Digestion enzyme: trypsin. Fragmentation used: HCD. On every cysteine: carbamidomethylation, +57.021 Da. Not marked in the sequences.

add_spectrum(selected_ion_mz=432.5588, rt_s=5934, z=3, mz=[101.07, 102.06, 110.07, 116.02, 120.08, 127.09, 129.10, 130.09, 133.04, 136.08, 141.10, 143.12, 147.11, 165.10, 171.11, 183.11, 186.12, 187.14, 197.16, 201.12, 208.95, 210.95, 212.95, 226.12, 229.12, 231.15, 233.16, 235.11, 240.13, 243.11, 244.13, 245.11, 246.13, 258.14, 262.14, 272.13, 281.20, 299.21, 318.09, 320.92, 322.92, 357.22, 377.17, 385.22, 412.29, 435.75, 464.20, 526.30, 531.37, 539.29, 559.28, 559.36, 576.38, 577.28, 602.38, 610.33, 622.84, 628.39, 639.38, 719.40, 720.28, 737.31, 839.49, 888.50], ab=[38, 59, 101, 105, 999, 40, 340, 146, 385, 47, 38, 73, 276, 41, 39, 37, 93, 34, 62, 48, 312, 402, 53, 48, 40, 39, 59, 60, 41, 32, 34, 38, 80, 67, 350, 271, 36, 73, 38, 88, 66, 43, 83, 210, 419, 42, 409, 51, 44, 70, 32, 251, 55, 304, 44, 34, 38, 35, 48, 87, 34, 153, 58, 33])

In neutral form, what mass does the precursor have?
1294.655 Da. Working: subtract the proton mass 1.00728 from the m/z, then multiply by 3.

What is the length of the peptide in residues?
It contains 11 residues.

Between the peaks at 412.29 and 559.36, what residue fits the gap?
The distance between the peaks is 147.07, which fits the residue mass of phenylalanine (F), 147.07.

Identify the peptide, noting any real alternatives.
KAVLFCLSDDK
Assignment confidence: very strong, 99%

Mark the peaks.
120.08 immonium F, 129.10 y1-H2O, 130.09 y1-NH3, 133.04 immonium C(cam), 141.10 b3-H2O^2, 143.12 internal-AV-CO, 147.11 y1, 171.11 internal-AV, 183.11 b2-NH3, 201.12 internal-LS, 244.13 y2-H2O, 245.11 y2-NH3, 262.14 y2, 281.20 b3-H2O, 299.21 b3, 318.09 internal-SDD, 377.17 y3, 412.29 b4, 464.20 y4, 531.37 a5, 559.36 b5, 577.28 y5, 720.28 y6-NH3, 737.31 y6

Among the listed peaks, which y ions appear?
y1, y2, y3, y4, y5 and y6.